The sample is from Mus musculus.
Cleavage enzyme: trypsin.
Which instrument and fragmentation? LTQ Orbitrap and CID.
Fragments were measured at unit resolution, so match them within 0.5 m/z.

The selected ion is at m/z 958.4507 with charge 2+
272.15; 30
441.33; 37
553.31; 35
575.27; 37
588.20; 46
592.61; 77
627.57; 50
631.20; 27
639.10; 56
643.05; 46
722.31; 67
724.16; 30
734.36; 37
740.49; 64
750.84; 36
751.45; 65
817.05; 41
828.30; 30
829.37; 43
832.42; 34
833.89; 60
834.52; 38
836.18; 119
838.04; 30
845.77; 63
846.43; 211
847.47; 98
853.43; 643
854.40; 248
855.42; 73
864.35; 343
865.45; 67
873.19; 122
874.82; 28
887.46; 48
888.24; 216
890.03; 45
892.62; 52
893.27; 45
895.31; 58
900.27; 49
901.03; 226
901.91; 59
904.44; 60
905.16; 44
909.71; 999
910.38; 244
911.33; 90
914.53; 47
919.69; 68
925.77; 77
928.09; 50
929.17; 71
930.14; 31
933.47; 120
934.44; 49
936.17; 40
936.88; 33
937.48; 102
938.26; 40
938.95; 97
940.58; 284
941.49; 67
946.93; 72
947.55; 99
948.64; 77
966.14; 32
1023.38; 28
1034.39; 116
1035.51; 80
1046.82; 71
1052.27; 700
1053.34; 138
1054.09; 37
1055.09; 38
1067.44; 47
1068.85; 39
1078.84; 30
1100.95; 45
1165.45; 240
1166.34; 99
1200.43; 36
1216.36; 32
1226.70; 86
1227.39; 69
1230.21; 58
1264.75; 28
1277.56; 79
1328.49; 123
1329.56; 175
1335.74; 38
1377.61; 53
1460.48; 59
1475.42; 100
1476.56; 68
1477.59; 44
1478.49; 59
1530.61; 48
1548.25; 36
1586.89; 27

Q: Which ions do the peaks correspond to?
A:
- y2, 272.15
- b6, 588.20
- y5, 639.10
- y6-H2O, 722.31
- y7-H2O or a8, 836.18
- y8-H3PO4, 853.43
- b8, 864.35
- b8 isotope, 865.45
- precursor-H3PO4++, 909.71
- b9-H2O, 947.55
- y9-H2O or a10, 1034.39
- y9, 1052.27
- y9 isotope, 1053.34
- y10-H3PO4, 1067.44
- y10, 1165.45
- y10 isotope, 1166.34
- b12, 1277.56
- y11, 1328.49
- y12-H3PO4, 1377.61
- y12, 1475.42
- y12 isotope, 1476.56

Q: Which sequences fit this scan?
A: GPASQFYITPNTSLS[+79.9663]PR
P(correct): 95%
Competing matches: none in contention

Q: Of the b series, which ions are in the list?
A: b6, b8 and b12.